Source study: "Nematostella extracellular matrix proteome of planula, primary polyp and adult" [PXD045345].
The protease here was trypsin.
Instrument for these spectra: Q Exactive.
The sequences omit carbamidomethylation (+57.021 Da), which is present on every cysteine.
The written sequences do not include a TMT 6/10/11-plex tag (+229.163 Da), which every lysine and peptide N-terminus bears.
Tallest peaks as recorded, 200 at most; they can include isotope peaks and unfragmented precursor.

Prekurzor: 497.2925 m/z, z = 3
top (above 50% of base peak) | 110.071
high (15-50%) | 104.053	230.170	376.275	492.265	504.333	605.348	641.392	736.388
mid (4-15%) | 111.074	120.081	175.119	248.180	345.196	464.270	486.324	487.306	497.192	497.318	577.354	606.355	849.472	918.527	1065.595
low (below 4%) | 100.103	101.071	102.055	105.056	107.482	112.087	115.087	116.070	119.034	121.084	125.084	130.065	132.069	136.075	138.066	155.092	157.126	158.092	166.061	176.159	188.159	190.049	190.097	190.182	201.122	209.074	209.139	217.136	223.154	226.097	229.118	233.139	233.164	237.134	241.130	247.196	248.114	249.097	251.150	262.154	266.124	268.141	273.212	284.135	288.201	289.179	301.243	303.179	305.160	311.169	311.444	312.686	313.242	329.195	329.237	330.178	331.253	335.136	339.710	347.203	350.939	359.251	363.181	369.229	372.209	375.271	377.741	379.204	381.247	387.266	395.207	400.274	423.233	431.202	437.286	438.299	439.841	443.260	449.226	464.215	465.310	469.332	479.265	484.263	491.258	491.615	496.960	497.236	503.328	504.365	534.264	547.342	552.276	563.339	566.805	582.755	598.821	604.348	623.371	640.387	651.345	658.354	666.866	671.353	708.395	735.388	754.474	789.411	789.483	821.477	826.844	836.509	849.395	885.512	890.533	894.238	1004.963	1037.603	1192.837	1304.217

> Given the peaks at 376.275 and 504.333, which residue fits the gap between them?
Observed difference: 128.058. Matching residue: glutamine (Q). Residue mass: 128.059.

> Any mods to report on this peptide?
Nope.

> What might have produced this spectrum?
DFIMIHQK - firm

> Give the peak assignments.
101.071 (immonium Q) | 104.053 (immonium M) | 105.056 (immonium M isotope) | 110.071 (immonium H) | 111.074 (immonium H isotope) | 120.081 (immonium F) | 121.084 (immonium F isotope) | 223.154 (internal IH-CO) | 230.170 (intact tag) | 251.150 (internal IH) | 266.124 (internal HQ) | 312.686 (y3-NH3^2+) | 345.196 (b1) | 359.251 (y1-NH3) | 369.229 (y4-NH3^2+) | 376.275 (y1) | 377.741 (y4^2+) | 443.260 (y5^2+) | 464.270 (a2) | 486.324 (y2-H2O) | 487.306 (y2-NH3) | 491.615 (parent-NH3^3+) | 492.265 (b2) | 504.333 (y2) | 577.354 (a3) | 605.348 (b3) | 606.355 (b3 isotope) | 641.392 (y3) | 708.395 (a4) | 736.388 (b4) | 754.474 (y4) | 821.477 (a5) | 849.472 (b5) | 885.512 (y5)